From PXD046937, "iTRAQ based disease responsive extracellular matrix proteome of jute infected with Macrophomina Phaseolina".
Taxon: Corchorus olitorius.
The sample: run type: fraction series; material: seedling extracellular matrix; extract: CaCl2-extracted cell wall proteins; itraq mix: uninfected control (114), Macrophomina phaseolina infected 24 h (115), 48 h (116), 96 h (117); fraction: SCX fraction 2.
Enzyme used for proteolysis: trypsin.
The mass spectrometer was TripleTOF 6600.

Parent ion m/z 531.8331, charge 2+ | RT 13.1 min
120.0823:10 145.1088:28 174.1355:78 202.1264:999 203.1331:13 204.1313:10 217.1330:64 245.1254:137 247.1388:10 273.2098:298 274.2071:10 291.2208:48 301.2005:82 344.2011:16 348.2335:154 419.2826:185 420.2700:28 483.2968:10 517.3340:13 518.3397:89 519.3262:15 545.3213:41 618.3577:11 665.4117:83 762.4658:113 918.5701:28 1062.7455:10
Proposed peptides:
1. [+144.1021]-GVPFVAGK[+144.1021] (0.99)
Chemical formula: C45[13C]6H83N11[15N]2O11
Theoretical neutral mass: 1061.6477 Da
Error: +3.7 ppm
Matched intensity: 26%
Protein match: beta-glucosidase (COLO4_25348, A0A1R3I3A7)
Neutral mass: 1061.652 Da
Residues the ladder does not order: G1-V2, V5-A6, G7-K8
Peaks accounted for: 348.2335 = y2, 518.3397 = y4, 665.4117 = y5, 762.4658 = y6, 301.2005 = b2, 545.3213 = b4, 174.1355 = a1, 120.0823 = imm. F, 145.1088 = tag ion